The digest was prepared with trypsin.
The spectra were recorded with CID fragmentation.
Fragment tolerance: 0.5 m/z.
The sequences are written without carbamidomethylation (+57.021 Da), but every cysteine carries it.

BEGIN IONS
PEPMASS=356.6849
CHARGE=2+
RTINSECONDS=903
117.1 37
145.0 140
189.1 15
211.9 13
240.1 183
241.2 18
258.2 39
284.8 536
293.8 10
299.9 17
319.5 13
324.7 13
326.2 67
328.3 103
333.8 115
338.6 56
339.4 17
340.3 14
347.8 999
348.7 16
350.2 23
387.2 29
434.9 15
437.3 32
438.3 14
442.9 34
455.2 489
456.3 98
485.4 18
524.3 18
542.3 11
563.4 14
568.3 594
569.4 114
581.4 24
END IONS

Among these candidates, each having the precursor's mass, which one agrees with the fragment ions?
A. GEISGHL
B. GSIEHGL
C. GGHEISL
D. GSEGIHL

Result: B, GSIEHGL. Matched ions (b and y): 5 for A, 11 for B, 3 for C and 5 for D.

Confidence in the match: 0.99
Annotation: {"a2": 117.1, "b2": 145.0, "b3-H2O": 240.1, "b3": 258.2, "y5^2": 284.8, "y3": 326.2, "y6^2": 328.3, "p-H2O^2": 347.8, "b4": 387.2, "y4-H2O": 437.3, "y4": 455.2, "y4 M+1": 456.3, "y5": 568.3, "y5 M+1": 569.4, "b6": 581.4}